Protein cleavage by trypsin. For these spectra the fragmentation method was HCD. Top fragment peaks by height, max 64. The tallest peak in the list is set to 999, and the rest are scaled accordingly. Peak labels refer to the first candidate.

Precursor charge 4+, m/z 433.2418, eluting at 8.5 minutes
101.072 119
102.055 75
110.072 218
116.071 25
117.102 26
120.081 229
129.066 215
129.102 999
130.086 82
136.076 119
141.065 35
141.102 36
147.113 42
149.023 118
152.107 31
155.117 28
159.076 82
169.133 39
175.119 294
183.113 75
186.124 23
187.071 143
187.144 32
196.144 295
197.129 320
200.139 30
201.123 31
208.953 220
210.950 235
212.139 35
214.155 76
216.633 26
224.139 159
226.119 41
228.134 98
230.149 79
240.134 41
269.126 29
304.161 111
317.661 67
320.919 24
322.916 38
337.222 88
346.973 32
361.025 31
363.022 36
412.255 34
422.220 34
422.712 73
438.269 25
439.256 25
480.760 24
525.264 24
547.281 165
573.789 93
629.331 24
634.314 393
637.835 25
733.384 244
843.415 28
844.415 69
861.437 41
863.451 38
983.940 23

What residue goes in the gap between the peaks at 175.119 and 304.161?
That is a gap of 129.042, so it matches glutamate (E) (residue mass 129.043).

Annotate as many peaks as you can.
175.119 y1 +R, 304.161 y2 +E, 216.633 y3²⁺ +K, 547.281 y4 +D, 634.314 y5 +S, 317.661 y5²⁺, 733.384 y6 +V, 861.437 y7 +Q, 480.760 y8²⁺ +V, 573.789 y10²⁺ +GE, 637.835 y11²⁺ +K, 844.415 y7-NH3, 422.220 y7-H2O²⁺, 422.712 y7-NH3²⁺, 629.331 y11-NH3²⁺, 224.139 b2-H2O, 337.222 b3-H2O, 438.269 b4-H2O, 439.256 b4-NH3, 101.072 a1, 214.155 a2, 102.055 imm E

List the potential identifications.
QILTKGEVQVSDKER, almost certain, 99%